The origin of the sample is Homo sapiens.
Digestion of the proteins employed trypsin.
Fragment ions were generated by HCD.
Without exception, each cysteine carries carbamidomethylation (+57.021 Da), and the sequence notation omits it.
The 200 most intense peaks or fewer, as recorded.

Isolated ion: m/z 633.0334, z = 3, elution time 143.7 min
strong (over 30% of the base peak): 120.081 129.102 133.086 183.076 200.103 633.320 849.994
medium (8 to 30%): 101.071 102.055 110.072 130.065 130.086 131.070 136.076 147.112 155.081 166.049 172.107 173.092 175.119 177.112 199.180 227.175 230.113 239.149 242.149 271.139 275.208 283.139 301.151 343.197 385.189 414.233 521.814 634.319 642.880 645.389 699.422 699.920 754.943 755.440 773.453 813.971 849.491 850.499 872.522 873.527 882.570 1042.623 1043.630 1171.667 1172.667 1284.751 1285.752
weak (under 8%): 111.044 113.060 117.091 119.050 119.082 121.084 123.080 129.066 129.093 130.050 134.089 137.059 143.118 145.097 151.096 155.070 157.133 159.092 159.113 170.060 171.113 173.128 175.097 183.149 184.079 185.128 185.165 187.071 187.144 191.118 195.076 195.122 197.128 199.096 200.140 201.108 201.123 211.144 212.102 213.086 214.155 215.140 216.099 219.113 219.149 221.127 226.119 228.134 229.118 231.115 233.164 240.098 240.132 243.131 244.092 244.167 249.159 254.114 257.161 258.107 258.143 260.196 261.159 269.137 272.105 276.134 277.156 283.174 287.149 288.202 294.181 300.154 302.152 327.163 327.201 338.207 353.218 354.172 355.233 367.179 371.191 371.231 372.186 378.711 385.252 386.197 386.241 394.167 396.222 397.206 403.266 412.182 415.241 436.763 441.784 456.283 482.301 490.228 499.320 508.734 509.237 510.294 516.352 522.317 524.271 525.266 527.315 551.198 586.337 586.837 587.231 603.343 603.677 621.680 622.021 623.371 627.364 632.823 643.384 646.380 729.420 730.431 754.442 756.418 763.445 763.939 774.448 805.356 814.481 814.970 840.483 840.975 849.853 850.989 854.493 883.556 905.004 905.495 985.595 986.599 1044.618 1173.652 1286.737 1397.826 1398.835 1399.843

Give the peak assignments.
- 147.11: y1
- 275.21: y2
- 403.27: y3
- 516.35: y4
- 645.39: y5
- 773.45: y6
- 872.52: y7
- 436.76: y7(2+)
- 985.60: y8
- 1042.62: y9
- 521.81: y9(2+)
- 1171.67: y10
- 586.34: y10(2+)
- 1284.75: y11
- 642.88: y11(2+)
- 1397.83: y12
- 699.42: y12(2+)
- 763.45: y13(2+)
- 813.97: y14(2+)
- 849.49: y15(2+)
- 200.10: b2
- 271.14: b3
- 372.19: b4
- 129.10: y1-H2O
- 130.09: y1-NH3
- 385.25: y3-H2O
- 386.24: y3-NH3
- 499.32: y4-NH3
- 755.44: y6-H2O
- 756.42: y6-NH3
- 378.71: y6-NH3(2+)
- 754.44: y13-H2O(2+)
- 754.94: y13-NH3(2+)
- 840.48: y15-H2O(2+)
- 840.98: y15-NH3(2+)
- 905.00: y16-NH3(2+)
- 183.08: b2-NH3
- 254.11: b3-NH3
- 354.17: b4-H2O
- 172.11: a2
- 283.14: internal-QAT-H2O
- 300.15: internal-LEG
- 301.15: internal-QAT
- 343.20: internal-TQL
- 355.23: internal-QLL
- 371.19: internal-QEL
- 414.23: internal-ATQL
- 456.28: internal-TQLL
- 101.07: imm(Q)
- 102.06: imm(E)
- 184.08: b2-NH3 13C
- 201.11: b2 13C
- 302.15: internal-QAT 13C
- 522.32: y9(2+) 13C
- 586.84: y10(2+) 13C
- 643.38: y11(2+) 13C
- 699.92: y12(2+) 13C
- 849.99: y15(2+) 13C
- 850.50: y15(2+) 13C2
- 873.53: y7 13C
- 986.60: y8 13C
- 1043.63: y9 13C
- 1172.67: y10 13C
- 1285.75: y11 13C
- 1398.84: y12 13C
- 1399.84: y12 13C2

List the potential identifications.
AQATQLLEGLVQELQKK (0.99)

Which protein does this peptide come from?
Signal transducer and activator of transcription 5A (STAT5A, P42229), residues 55 to 71.

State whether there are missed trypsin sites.
Missed sites: 1, after K16.

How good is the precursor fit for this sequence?
By calculation the m/z is 633.0300, which means an error of +5.4 ppm.

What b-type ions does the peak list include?
b2, b3 and b4.